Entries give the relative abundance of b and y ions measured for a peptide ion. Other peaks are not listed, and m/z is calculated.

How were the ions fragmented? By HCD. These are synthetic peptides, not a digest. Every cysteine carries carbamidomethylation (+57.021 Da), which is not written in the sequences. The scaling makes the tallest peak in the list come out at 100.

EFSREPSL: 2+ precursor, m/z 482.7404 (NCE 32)
{835.431, 13}(y7) {833.379, 13}(b7) {688.362, 100}(y6) {649.294, 13}(b5) {601.330, 12}(y5)
{520.251, 7}(b4) {316.187, 20}(y3) {277.118, 5}(b2) {219.134, 13}(y2) {132.102, 48}(y1)

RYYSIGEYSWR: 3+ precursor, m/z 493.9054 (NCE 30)
{910.442, 2}(y7) {869.415, 28}(b7) {797.358, 90}(y6) {740.373, 44}(b6) {683.351, 29}(b5)
{611.294, 90}(y4) {570.267, 100}(b4) {483.235, 15}(b3) {448.230, 63}(y3) {361.198, 17}(y2)
{320.172, 6}(b2) {306.150, 7}(y4²⁺) {285.637, 2}(b4²⁺) {175.119, 18}(y1)

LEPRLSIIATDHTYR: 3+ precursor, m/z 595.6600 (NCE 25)
{1209.684, 13}(b11) {993.609, 13}(b9) {976.485, 13}(y8) {922.572, 27}(b8) {863.401, 53}(y7)
{836.444, 7}(y14²⁺) {809.488, 80}(b7) {792.363, 53}(y6) {771.923, 100}(y13²⁺) {724.399, 7}(b13²⁺)
{696.404, 20}(b6) {691.316, 33}(y5) {673.875, 13}(b12²⁺) {576.289, 47}(y4) {497.308, 13}(b9²⁺)
{488.746, 27}(y8²⁺) {461.790, 13}(b8²⁺) {439.230, 27}(y3) {432.204, 40}(y7²⁺) {405.248, 13}(b7²⁺)
{396.685, 33}(y6²⁺) {346.162, 13}(y5²⁺) {338.182, 7}(y2) {288.648, 40}(y4²⁺) {243.134, 33}(b2)
{175.119, 7}(y1)

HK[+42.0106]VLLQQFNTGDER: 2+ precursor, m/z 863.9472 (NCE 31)
{1589.828, 15}(y13) {1419.723, 91}(y12) {1320.654, 76}(y11) {1207.570, 39}(y10) {1094.486, 41}(y9)
{966.428, 18}(y8) {838.369, 16}(y7) {761.467, 7}(b6) {691.301, 6}(y6) {633.408, 10}(b5)
{520.324, 25}(b4) {407.240, 40}(b3) {308.172, 100}(b2) {304.162, 61}(y2) {175.119, 8}(y1)

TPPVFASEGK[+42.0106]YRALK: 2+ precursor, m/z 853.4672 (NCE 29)
{1559.822, 1}(b14) {1507.827, 49}(y13) {1446.738, 1}(b13) {1410.774, 9}(y12) {1311.706, 32}(y11)
{1164.637, 29}(y10) {1093.600, 28}(y9) {1006.568, 9}(y8) {877.525, 16}(y7) {829.409, 3}(b8)
{820.504, 2}(y6) {802.943, 100}(y14²⁺) {780.414, 8}(b14²⁺) {754.417, 45}(y13²⁺) {723.872, 5}(b13²⁺)
{705.891, 1}(y12²⁺) {700.366, 1}(b7) {656.356, 6}(y11²⁺) {650.398, 6}(y5) {613.334, 7}(b6)
{542.297, 9}(b5) {487.335, 3}(y4) {395.229, 15}(b4) {331.234, 2}(y3) {296.160, 11}(b3)
{199.108, 25}(b2) {147.113, 4}(y1)